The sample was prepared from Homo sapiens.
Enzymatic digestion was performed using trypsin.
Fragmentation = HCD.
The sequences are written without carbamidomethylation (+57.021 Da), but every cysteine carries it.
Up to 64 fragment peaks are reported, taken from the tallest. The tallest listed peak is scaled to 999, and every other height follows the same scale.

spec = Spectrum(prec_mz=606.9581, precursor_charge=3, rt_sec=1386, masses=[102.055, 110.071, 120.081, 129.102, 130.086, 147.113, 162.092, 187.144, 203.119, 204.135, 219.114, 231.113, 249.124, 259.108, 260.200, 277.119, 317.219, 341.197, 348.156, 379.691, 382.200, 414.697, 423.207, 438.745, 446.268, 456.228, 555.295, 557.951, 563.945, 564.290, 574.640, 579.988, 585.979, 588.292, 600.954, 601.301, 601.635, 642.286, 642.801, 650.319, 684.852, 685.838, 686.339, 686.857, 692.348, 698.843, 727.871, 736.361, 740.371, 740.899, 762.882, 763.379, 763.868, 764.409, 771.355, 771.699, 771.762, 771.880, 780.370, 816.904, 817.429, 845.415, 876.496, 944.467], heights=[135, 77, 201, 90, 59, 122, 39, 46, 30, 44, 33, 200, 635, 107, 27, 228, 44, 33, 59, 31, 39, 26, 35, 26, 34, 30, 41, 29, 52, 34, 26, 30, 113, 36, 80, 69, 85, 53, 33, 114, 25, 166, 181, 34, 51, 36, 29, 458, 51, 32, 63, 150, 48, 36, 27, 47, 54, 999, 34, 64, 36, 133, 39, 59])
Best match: [+42.0106]-SFATASHRNTEEEGLK 99%
Modified residues: acetylation on the N-terminus; Calculated mass: 1817.8544 Da; Precursor error: -1.1 ppm; Explained intensity: 67%; Protein's organism: Homo sapiens; Precursor neutral mass: 1817.852 Da; Residues whose order the peaks leave open: S6-E13
Identified fragments: a1 (102.055); imm(H) (110.071); imm(F) (120.081); y1-H2O (129.102); y1-NH3 (130.086); y1 (147.113); int(FA) (219.114); a2 (249.124); b2-H2O (259.108); y2 (260.200); b2 (277.119); y3 (317.219); b3 (348.156); y15³⁺ (563.945); p-H2O³⁺ (600.954); y11²⁺ (650.319); y12²⁺ (685.838); y6-H2O (686.339); y13²⁺ (736.361); y14-H2O²⁺ (762.882); y14²⁺ (771.880); y15²⁺ (845.415)